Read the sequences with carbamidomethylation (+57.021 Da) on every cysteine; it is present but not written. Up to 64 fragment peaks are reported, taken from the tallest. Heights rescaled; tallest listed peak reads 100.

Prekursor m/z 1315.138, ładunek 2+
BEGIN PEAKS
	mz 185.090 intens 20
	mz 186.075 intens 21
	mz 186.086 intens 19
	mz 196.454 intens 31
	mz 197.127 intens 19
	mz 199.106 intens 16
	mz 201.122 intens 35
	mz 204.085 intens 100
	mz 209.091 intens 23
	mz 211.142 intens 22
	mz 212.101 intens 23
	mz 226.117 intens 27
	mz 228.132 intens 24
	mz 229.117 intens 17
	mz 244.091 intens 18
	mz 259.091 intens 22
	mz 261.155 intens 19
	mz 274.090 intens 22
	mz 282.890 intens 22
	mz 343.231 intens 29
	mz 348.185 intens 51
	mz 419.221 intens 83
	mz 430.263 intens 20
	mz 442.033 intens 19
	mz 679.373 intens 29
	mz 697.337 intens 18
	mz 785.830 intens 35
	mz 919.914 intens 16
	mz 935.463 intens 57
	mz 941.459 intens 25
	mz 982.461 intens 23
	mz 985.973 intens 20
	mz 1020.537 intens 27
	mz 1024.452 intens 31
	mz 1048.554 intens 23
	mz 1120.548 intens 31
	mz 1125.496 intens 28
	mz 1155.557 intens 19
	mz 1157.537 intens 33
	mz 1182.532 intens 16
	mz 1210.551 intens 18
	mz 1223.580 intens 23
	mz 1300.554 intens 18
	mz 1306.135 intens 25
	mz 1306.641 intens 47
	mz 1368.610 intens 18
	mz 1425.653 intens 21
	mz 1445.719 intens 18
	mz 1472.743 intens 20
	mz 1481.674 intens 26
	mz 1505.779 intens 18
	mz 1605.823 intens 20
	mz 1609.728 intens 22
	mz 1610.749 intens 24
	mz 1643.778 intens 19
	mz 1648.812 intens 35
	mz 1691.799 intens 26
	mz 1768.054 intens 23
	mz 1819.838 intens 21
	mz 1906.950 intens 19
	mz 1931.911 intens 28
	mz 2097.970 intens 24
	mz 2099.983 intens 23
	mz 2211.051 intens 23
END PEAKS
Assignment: DLEEETGLHTGWIQNGGLFIASNK, probable
Mods: none | Molecular formula: C116H177N31O39 | Explained intensity: 33% | Cleavages seen: 12 of 23 | Protein match: Sarcosine dehydrogenase, mitochondrial (SARDH, A0A671WXX2) | Protein positions: 133-156 | Species: Sparus aurata | Residues the ladder does not order: D1-L2, E3-H9, N15-L18, N23-K24
Identified fragments: a2 at 201.122; internal-GGL at 228.132; b2 at 229.117; y2 at 261.155; y3 at 348.185; y4 at 419.221; y6 at 679.373; y10 at 1020.537; b9 at 1024.452; b10 at 1125.496; b11 at 1182.532; parent-H2O^2 at 1306.135; parent-NH3^2 at 1306.641; b12 at 1368.610; b13 at 1481.674; y15 at 1605.823; b14 at 1609.728; b19 at 2097.970; b20 at 2211.051

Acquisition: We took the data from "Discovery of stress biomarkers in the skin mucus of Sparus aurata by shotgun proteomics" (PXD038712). The sample analysed here came from Sparus aurata. The sample: material: skin mucus; treatment: hypoxia. Digestion was done with trypsin. Source instrument: Q Exactive.